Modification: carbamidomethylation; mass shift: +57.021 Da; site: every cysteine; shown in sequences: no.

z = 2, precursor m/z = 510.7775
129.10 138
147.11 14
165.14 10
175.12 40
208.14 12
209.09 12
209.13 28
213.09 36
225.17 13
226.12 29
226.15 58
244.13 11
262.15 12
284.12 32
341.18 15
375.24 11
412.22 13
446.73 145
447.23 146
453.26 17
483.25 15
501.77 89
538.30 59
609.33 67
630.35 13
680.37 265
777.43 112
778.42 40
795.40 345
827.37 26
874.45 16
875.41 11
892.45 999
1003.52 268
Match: KPDAAYLSR
Posterior probability: 99%
PTMs: none; Elemental formula: C45H73N13O14; Precursor error: +0.4 ppm; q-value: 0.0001; Neutral mass: 1019.540 Da; Stretches of unproven order: none
Peaks accounted for:
129.10 138 unassigned
147.11 14 unassigned
165.14 10 unassigned
175.12 40 y1
208.14 12 b2-H2O
209.09 12 unassigned
209.13 28 b2-NH3
213.09 36 int. PD
225.17 13 unassigned
226.12 29 unassigned
226.15 58 b2
244.13 11 unassigned
262.15 12 y2
284.12 32 int. PDA
341.18 15 b3
375.24 11 y3
412.22 13 b4
446.73 145 y8(2+)
447.23 146 y8(2+)+i
453.26 17 unassigned
483.25 15 b5
501.77 89 precursor-H2O(2+)
538.30 59 y4
609.33 67 y5
630.35 13 unassigned
680.37 265 y6
777.43 112 unassigned
778.42 40 unassigned
795.40 345 y7
827.37 26 unassigned
874.45 16 y8-H2O
875.41 11 y8-NH3
892.45 999 y8
1003.52 268 unassigned

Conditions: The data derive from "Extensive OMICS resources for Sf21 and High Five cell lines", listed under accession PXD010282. The study's record names Spodoptera frugiperda and Trichoplusia ni. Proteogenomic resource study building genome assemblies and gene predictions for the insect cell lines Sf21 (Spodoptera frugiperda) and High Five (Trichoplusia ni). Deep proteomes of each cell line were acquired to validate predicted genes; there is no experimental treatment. Experimental condition: strain: High Five; material: cells; extract: tryptic peptides, high pH reversed-phase prefractionated; method: MaxQuant Andromeda peak list, HCD FTMS. The peptides come from proteins digested with trypsin. Charge deconvolution was applied to those fragments whose charge was readable.